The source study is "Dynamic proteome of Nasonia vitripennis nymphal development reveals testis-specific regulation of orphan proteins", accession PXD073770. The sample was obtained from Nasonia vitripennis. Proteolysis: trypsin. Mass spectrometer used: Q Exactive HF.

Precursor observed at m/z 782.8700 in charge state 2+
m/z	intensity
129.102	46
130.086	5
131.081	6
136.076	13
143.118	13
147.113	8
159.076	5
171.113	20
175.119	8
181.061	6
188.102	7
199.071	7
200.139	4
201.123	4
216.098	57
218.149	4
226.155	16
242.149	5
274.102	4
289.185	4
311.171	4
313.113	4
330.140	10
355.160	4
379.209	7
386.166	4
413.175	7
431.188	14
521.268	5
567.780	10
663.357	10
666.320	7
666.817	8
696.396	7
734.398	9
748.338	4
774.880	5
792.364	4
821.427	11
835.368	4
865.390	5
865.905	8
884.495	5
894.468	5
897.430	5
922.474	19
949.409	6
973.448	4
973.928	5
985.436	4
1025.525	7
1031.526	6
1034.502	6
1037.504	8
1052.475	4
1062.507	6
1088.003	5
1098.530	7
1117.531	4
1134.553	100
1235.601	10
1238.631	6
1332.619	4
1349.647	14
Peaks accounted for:
mz,ion
175.119,y1
379.209,y3
663.357,y6
734.398,y7
821.427,y8
922.474,y9
1037.504,y10
1134.553,y11
567.780,y11^2
1235.601,y12
1349.647,y13
216.098,b2
330.140,b3
431.188,b4
1117.531,y11-17
1332.619,y13-17
666.320,y13-18^2
666.817,y13-17^2
199.071,b2-17
313.113,b3-17
413.175,b4-18
188.102,a2
131.081,internal-SA-28
143.118,internal-LG-28
159.076,internal-SA
171.113,internal-LG
Rank 1: SQNTPDTSAGNLGFR (prob. 99%)
Modified residues: none
Chemical formula: C64H101N21O25
Mass error: -1.5 ppm
Explained intensity: 60%
Backbone bonds with an ion: 10 of 14
Protein match: Sulfatase-modifying factor enzyme-like domain-containing protein (A0A7M7G2P8)
Taxon: Nasonia vitripennis
Measured neutral mass: 1563.725 Da
Order taken from the database: S1-Q2, G10-L12, G13-F14